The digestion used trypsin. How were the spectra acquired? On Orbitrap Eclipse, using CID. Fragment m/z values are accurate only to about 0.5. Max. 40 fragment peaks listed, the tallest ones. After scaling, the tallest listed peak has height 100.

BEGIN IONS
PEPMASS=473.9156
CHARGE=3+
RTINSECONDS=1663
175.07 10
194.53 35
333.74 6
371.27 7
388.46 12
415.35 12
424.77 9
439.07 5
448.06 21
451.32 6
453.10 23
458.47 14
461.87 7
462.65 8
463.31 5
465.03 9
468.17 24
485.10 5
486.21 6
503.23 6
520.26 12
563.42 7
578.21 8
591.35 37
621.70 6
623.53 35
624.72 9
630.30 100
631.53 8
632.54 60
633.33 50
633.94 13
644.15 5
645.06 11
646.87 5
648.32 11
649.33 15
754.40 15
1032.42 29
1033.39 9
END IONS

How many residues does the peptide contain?
The peptide is 9 residues long.

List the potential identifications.
1) [TMTpro]-SQAYYDGRR	0.99

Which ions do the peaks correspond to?
175.07 y1, 194.53 y3 2+, 333.74 y5 2+, 415.35 y6 2+, 520.26 b2, 591.35 b3, 754.40 b4, 1032.42 b6, 623.53 b8 2+, 371.27 y3-NH3, 486.21 y4-NH3, 648.32 y5-H2O, 649.33 y5-NH3, 563.42 a3, 468.17 parent-H2O 3+, 1033.39 b6 13C

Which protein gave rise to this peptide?
Major prion protein (Prnp, P04925), residues 221 to 229; the same sequence is also encoded elsewhere (other genes: 1).